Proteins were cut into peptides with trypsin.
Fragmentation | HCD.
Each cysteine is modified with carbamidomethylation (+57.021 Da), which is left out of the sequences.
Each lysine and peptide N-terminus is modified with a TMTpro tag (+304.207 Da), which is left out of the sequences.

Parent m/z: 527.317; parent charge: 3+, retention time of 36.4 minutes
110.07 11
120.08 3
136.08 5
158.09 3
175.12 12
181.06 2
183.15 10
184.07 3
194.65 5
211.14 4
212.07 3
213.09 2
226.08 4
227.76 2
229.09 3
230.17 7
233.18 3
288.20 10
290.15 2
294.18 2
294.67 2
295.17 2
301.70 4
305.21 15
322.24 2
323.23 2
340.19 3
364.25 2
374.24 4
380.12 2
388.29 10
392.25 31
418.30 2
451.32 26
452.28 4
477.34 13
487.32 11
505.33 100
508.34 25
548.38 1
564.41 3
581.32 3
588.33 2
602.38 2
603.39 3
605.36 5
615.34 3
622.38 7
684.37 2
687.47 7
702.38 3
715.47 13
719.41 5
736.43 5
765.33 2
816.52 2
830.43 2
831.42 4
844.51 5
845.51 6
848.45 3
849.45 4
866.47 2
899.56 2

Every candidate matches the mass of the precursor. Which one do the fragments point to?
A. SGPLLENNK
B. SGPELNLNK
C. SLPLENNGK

Choice C, SLPLENNGK. A count of matched b and y ions gives 2 for A, 2 for B and 9 for C.

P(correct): 0.99
Marked peaks: 451.32 (y1), 508.34 (y2), 622.38 (y3), 736.43 (y4), 392.25 (b1), 505.33 (b2), 602.38 (b3), 715.47 (b4), 844.51 (b5), 605.36 (y3-NH3), 719.41 (y4-NH3), 848.45 (y5-NH3), 487.32 (b2-H2O), 364.25 (a1), 477.34 (a2), 687.47 (a4), 183.15 (LP-CO internal), 211.14 (LP internal), 229.09 (NN internal), 340.19 (PLE internal), 305.21 (tag ion)